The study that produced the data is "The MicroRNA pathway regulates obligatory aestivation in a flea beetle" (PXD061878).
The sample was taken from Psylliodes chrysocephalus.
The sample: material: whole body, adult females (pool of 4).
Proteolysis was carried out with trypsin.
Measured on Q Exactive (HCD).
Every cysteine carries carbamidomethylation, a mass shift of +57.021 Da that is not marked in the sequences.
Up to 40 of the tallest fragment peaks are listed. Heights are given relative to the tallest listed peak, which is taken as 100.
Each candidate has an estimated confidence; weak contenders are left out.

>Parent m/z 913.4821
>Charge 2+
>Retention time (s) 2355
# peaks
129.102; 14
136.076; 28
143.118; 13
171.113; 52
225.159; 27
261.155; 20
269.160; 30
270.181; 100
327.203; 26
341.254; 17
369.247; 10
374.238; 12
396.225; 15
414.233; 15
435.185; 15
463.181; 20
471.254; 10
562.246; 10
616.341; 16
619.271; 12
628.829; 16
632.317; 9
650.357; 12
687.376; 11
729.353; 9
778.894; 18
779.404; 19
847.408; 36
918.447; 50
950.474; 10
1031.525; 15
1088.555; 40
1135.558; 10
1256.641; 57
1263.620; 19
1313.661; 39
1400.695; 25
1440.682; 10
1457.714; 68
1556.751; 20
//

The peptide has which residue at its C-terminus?
Lysine (K).

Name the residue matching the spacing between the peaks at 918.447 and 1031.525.
The separation is 113.078, consistent with leucine or isoleucine (L/I) at residue mass 113.084.

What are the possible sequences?
VAVVGSGPAGLACANQLNK (0.99)

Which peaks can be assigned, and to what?
y1-H2O	129.102
a2	143.118
b2	171.113
y2	261.155
b3	270.181
int(AVVG)	327.203
a4	341.254
b4	369.247
y3	374.238
y5	616.341
y12++	628.829
y6	687.376
y15++	729.353
y16++	778.894
y7	847.408
y8	918.447
y9	1031.525
y10	1088.555
y12	1256.641
y13	1313.661
y14	1400.695
y15-NH3	1440.682
y15	1457.714